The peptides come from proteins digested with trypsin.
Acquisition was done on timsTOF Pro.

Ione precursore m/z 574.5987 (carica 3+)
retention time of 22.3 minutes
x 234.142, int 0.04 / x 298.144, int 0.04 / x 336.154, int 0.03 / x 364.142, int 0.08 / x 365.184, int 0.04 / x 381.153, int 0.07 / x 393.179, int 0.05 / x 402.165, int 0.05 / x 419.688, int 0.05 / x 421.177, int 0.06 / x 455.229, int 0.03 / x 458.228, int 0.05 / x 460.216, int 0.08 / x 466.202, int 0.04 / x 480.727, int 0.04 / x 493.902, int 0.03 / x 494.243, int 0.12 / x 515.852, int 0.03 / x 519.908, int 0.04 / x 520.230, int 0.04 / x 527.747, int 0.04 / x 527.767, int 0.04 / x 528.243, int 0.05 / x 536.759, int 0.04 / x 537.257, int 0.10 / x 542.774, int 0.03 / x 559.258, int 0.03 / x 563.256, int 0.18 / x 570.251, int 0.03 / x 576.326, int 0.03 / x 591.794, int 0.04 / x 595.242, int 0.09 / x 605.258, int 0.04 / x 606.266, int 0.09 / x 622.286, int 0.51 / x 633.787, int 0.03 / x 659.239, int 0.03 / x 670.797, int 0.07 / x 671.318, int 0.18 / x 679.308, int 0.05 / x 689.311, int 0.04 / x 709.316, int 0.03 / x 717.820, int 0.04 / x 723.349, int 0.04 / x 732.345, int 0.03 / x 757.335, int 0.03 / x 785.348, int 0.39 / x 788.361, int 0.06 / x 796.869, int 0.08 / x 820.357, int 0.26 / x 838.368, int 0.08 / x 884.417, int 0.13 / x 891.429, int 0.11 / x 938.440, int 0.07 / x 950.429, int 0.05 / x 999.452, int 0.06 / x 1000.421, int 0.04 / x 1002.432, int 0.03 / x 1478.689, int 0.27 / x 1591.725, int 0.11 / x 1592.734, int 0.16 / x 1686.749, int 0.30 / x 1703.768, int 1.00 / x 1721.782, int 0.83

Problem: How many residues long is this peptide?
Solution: 14 residues.

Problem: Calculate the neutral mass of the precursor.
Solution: With 1.00728 as the proton mass, (m/z − 1.00728) × 3 = 1720.774 Da.

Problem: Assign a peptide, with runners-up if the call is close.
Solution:
  ENHVDKDVYQEMSK, secure, 99%

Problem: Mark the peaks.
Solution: 234.142 = y2, 365.184 = y3, 381.153 = b3, 393.179 = y6^2+, 419.688 = b7^2+, 460.216 = b8-18^2+, 466.202 = int NHVD, 595.242 = b5, 605.258 = y5-17, 606.266 = b10-17^2+, 622.286 = y5, 670.797 = b11-17^2+, 671.318 = y11^2+, 679.308 = b11^2+, 723.349 = b6, 785.348 = y6, 788.361 = y13-17^2+, 796.869 = y13^2+, 820.357 = b7-18, 838.368 = b7, 884.417 = y7, 999.452 = y8, 1478.689 = y12, 1592.734 = y13, 1721.782 = prec

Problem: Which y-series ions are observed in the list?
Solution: y2, y3, y5, y6, y7, y8, y11, y12 and y13.

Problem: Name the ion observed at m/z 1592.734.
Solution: m/z 1592.734 is identified as y13, representing the last 13 residues (NHVDKDVYQEMSK), charge 1+.

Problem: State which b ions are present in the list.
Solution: b3, b5, b6, b7 and b11.

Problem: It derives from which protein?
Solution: Acyl-CoA dehydrogenase family member 9, mitochondrial (EDS130_LOCUS14762, A0A814GMB5, Adineta ricciae), residues 135 to 148 (not unique: other genes encoding it, 1).